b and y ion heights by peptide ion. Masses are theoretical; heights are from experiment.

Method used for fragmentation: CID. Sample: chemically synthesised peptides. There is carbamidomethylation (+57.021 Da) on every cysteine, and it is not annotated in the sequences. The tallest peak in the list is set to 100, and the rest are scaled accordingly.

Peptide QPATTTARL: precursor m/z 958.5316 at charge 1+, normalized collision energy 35
297.156|1 <b3>
359.240|5 <y3>
398.203|1 <b4>
460.288|10 <y4>
561.336|13 <y5>
600.299|4 <b6>
662.383|17 <y6>
671.336|5 <b7>
733.420|49 <y7>
827.437|100 <b8>
830.473|20 <y8>

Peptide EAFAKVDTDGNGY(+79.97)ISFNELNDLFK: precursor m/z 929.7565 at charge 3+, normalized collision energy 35
294.181|16 <y2>
348.155|6 <b3>
375.213|3 <y6^2>
407.265|14 <y3>
489.232|3 <b9^2>
496.756|7 <y8^2>
517.743|2 <b10^2>
522.292|15 <y4>
547.287|9 <b5>
570.290|4 <y9^2>
603.275|5 <b12^2>
613.806|9 <y10^2>
636.335|39 <y5>
646.356|8 <b6>
670.348|9 <y11^2>
724.790|26 <b13^2>
749.419|52 <y6>
761.383|20 <b7>
781.332|45 <b14^2>
791.863|3 <y12^2>
820.374|14 <y13^2>
824.848|13 <b15^2>
862.430|16 <b8>
877.395|17 <y14^2>
878.462|43 <y7>
898.382|100 <b16^2>
963.419|14 <y16^2>
977.457|15 <b9>
992.505|77 <y8>
1013.943|10 <y17^2>
1019.925|33 <b18^2>
1034.479|1 <b10>
1071.457|5 <y18^2>
1076.467|11 <b19^2>
1133.489|5 <b20^2>
1139.573|35 <y9>
1148.522|16 <b11>
1185.038|6 <y20^2>
1191.002|16 <b21^2>
1205.543|7 <b12>
1226.605|84 <y10>
1294.091|4 <y22^2>
1329.610|2 <y23^2>
1339.689|30 <y11>
1448.573|7 <b13>
1582.719|4 <y12>

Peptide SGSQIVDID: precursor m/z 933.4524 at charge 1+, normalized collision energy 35
473.235|8 <b5>
572.304|13 <b6>
574.308|1 <y5>
687.331|21 <b7>
702.367|2 <y6>
800.415|100 <b8>

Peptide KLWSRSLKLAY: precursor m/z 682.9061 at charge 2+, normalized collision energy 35
242.186|1 <b2>
253.118|1 <y2>
366.202|1 <y3>
425.761|1 <y7^2>
428.266|1 <b3>
436.261|2 <b7^2>
469.277|4 <y8^2>
494.297|4 <y4>
500.309|14 <b8^2>
556.851|35 <b9^2>
562.317|10 <y9^2>
592.369|100 <b10^2>
607.381|1 <y5>
618.859|13 <y10^2>
671.399|2 <b5>
758.431|5 <b6>
850.515|2 <y7>
871.515|10 <b7>
937.547|6 <y8>
999.610|10 <b8>
1112.694|1 <b9>
1123.626|7 <y9>
1183.731|1 <b10>
1236.710|2 <y10>

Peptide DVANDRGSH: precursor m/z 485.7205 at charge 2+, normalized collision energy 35
156.077|25 <y1>
215.103|23 <b2>
228.619|3 <y4^2>
243.109|2 <y2>
286.140|7 <b3>
300.130|3 <y3>
343.154|13 <y6^2>
378.673|100 <y7^2>
400.183|15 <b4>
408.186|10 <b8^2>
428.207|86 <y8^2>
456.231|45 <y4>
515.210|12 <b5>
571.258|12 <y5>
671.311|5 <b6>
685.301|27 <y6>
728.332|4 <b7>
756.338|67 <y7>
815.364|40 <b8>

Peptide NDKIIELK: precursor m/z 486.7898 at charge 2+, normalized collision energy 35
147.113|10 <y1>
230.077|8 <b2>
260.197|100 <y2>
308.207|1 <y5^2>
357.195|3 <b6^2>
358.172|11 <b3>
372.255|40 <y6^2>
389.239|13 <y3>
413.737|5 <b7^2>
429.768|18 <y7^2>
471.256|30 <b4>
502.324|35 <y4>
584.340|17 <b5>
615.408|53 <y5>
713.383|91 <b6>
743.503|23 <y6>
826.467|20 <b7>
858.529|4 <y7>

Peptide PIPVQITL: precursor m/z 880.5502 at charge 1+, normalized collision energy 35
407.265|4 <b4>
474.292|4 <y4>
535.324|16 <b5>
648.408|47 <b6>
670.413|100 <y6>
749.456|34 <b7>
783.497|2 <y7>

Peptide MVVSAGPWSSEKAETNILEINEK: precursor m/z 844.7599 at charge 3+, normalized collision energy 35
330.185|3 <b3>
373.208|2 <y6^2>
390.198|4 <y3>
417.217|2 <b4>
488.254|3 <b5>
503.282|4 <y4>
545.275|2 <b6>
632.325|7 <y5>
701.383|2 <y12^2>
730.348|4 <b14^2>
745.409|21 <y6>
765.904|2 <y13^2>
780.872|3 <b15^2>
809.420|3 <y14^2>
828.407|3 <b8>
858.493|3 <y7>
894.435|6 <b17^2>
945.976|1 <y16^2>
950.977|5 <b18^2>
972.536|4 <y8>
994.502|22 <y17^2>
1015.499|5 <b19^2>
1023.013|71 <y18^2>
1058.531|23 <y19^2>
1072.041|6 <b20^2>
1073.584|7 <y9>
1102.047|65 <y20^2>
1129.062|2 <b21^2>
1131.514|1 <b11>
1151.582|100 <y21^2>
1193.583|2 <b22^2>
1201.116|5 <y22^2>
1202.626|5 <y10>
1273.663|1 <y11>